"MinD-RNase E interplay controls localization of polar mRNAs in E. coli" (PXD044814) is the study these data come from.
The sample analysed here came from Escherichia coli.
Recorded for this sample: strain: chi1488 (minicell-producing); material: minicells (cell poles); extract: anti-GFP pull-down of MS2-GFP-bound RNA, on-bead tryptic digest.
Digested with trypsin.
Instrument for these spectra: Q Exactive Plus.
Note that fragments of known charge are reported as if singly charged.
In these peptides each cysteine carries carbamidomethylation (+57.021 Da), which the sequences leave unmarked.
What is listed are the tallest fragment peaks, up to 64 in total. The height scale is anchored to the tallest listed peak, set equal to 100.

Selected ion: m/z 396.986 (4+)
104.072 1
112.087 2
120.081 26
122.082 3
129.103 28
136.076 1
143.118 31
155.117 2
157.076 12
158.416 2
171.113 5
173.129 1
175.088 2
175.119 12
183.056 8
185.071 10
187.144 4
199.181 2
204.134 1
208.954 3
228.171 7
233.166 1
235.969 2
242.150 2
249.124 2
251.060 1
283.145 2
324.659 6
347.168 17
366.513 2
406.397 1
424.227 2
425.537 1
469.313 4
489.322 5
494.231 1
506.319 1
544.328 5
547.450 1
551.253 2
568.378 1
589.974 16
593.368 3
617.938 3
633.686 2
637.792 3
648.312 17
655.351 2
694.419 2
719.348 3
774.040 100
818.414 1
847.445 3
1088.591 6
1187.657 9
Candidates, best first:
- GIVKVAAVKAPGFGDR 99%
Modifications: none
Theoretical neutral mass: 1583.9148 Da
Share of listed intensity explained: 38%
Source protein: Chaperonin GroEL (groEL, P0A6F7)
Position in protein: 269-284
Taxon: Escherichia coli
Neutral mass: 1583.915 Da
Residues the ladder does not order: G1-I2, V3-K4, A7-V8, G14-D15
Fragment assignments:
112.087 → imm R-17
120.081 → imm F
143.118 → a2
171.113 → b2
175.119 → y1
242.150 → int VAA
324.659 → y6(2+)
347.168 → y3
424.227 → y8(2+)
469.313 → b10(2+)
494.231 → y4
551.253 → y5
568.378 → b6
648.312 → y6
719.348 → y7
847.445 → y8
1088.591 → y11
1187.657 → y12